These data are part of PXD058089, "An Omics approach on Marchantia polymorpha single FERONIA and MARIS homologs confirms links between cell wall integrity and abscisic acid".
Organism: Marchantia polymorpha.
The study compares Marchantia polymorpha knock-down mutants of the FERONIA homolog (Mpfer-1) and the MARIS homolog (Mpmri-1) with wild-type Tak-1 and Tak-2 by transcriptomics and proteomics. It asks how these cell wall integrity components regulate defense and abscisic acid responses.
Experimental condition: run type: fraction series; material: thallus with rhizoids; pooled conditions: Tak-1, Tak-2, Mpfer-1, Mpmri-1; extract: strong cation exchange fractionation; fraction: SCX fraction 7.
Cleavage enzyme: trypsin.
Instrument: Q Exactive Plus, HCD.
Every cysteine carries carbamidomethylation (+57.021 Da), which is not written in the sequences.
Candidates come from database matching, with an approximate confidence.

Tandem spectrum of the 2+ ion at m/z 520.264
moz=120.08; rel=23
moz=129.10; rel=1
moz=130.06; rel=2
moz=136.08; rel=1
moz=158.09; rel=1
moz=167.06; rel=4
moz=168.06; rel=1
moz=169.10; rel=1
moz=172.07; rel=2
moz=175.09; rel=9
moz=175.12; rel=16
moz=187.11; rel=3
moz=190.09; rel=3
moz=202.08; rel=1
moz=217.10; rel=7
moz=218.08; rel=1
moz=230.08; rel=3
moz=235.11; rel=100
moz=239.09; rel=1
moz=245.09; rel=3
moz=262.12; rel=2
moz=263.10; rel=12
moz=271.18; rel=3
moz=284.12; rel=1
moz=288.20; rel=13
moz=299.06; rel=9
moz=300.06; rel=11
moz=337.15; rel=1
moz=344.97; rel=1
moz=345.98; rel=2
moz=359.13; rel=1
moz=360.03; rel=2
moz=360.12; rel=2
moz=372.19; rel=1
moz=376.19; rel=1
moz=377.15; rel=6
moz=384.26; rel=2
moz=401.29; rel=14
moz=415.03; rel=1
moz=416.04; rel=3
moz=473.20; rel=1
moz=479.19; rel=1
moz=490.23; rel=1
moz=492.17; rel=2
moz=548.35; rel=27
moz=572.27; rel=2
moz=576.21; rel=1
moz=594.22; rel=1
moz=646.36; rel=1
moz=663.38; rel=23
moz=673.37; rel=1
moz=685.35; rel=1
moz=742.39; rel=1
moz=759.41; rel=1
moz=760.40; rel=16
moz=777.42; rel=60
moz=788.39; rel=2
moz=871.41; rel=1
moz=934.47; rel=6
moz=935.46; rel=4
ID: DFNDFLLR, very strong
Modified residues: none; Elemental formula: C48H70N12O14; Theoretical neutral mass: 1038.5134 Da; Intensity explained: 78%; Source protein: Caffeoyl-CoA O-methyltransferase (AXG93_3822s1390, A0A176WLH5); Protein's organism: Marchantia polymorpha; Measured neutral mass: 1038.513 Da; Residues whose order the peaks leave open: D1-F2
Peak assignments:
120.08,immonium F
158.09,y1-NH3+
175.12,y1+
202.08,int ND-CO
230.08,int ND
235.11,a2+
245.09,b2-H2O+
262.12,int FN
263.10,b2+
271.18,y2-NH3+
288.20,y2+
359.13,b3-H2O+
360.12,b3-NH3+
376.19,int DFL
377.15,b3+
384.26,y3-NH3+
401.29,y3+
490.23,int NDFL
492.17,b4+
548.35,y4+
646.36,y5-NH3+
663.38,y5+
759.41,y6-H2O+
760.40,y6-NH3+
777.42,y6+